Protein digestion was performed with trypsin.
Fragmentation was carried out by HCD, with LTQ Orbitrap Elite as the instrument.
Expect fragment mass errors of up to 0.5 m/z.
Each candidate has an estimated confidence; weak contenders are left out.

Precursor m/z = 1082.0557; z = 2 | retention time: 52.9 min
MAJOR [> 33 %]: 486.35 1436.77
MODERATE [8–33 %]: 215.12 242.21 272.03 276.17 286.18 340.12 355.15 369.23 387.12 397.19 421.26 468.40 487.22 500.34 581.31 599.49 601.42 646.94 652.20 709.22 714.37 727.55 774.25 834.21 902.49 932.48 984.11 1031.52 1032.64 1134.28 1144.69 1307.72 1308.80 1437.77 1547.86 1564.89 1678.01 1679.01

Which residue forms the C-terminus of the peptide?
Lysine (K).

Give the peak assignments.
b2 215.12 | y2 276.17 | b3 286.18 | b4-H2O 355.15 | y4-H2O or b5-H2O 468.40 | y4 or b5 486.35 | b6-H2O 581.31 | b6 599.49 | y5 601.42 | y6 714.37 | b7 727.55 | y8 902.49 | y9 1031.52 | y9 13C 1032.64 | y10 1144.69 | y11 1307.72 | y11 13C 1308.80 | y12 1436.77 | y12 13C 1437.77 | y13-NH3 1547.86 | y13 1564.89 | y14 1678.01 | y14 13C 1679.01

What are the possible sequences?
1. VDASLLQEYLESTIDPLEK (confident, 99%)

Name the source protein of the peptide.
Zinc-finger domain-containing protein (Ccel_0376, B8I5U4, Ruminiclostridium cellulolyticum), residues 6 to 24.

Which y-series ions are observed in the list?
y2, y5, y6, y8, y9, y10, y11, y12, y13 and y14.